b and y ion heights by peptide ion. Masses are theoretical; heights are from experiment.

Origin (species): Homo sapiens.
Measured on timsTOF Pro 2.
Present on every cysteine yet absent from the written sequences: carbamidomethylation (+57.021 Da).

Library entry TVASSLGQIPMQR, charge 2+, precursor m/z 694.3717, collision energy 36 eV
- 272.160:35 b3
- 359.193:54 b4
- 446.225:51 b5
- 531.271:59 y4
- 616.330:63 b7
- 644.355:30 y5
- 744.389:33 b8
- 772.413:50 y6
- 829.435:100 y7
- 857.473:92 b9
- 942.519:37 y8
- 1029.551:35 y9
- 1116.583:40 y10
- 1187.620:27 y11

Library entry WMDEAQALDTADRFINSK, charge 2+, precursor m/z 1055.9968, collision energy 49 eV
- 348.188:100 y3
- 633.234:93 b5
- 764.441:50 y6
- 832.329:83 b7
- 950.505:35 y8
- 1051.553:75 y9
- 1166.580:77 y10
- 1549.797:27 y14

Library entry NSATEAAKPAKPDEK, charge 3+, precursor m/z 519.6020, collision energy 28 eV
- 391.182:19 y3
- 488.235:58 y4
- 527.798:44 y10 2+
- 592.320:54 y11 2+
- 616.330:23 y5
- 641.325:35 b13 2+
- 642.843:100 y12 2+
- 678.362:9 y13 2+
- 721.878:49 y14 2+
- 784.420:29 y7
- 912.515:28 y8
- 983.552:19 y9
- 1054.589:17 y10

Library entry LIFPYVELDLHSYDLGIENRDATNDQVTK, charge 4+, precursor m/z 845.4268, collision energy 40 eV
- 248.160:100 y2
- 374.244:34 b3
- 475.287:41 y4
- 733.428:30 b6
- 752.374:62 y13 2+
- 805.405:48 y7
- 837.426:58 y15 2+
- 876.442:54 y8
- 894.940:62 y16 2+
- 976.471:61 y17 2+
- 995.022:33 b17 2+
- 1019.987:63 y18 2+
- 1145.059:37 y20 2+
- 1202.572:26 y21 2+
- 1252.129:44 b21 2+
- 1259.114:29 y22 2+
- 1373.170:45 y24 2+
- 1390.656:24 y12

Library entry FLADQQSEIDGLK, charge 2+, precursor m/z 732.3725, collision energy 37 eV
- 260.197:51 y2
- 261.160:60 b2
- 317.218:42 y3
- 432.245:83 y4
- 447.224:42 b4
- 545.329:26 y5
- 575.282:72 b5
- 674.372:35 y6
- 703.341:70 b6
- 761.404:100 y7
- 889.463:97 y8
- 919.416:68 b8
- 1017.521:39 y9
- 1032.500:34 b9
- 1132.548:15 y10
- 1147.527:28 b10
- 1203.585:80 y11
- 1204.548:27 b11
- 1317.632:32 b12

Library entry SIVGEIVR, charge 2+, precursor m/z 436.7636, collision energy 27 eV
- 300.192:46 b3
- 387.271:29 y3
- 516.314:22 y4
- 573.336:100 y5
- 672.404:61 y6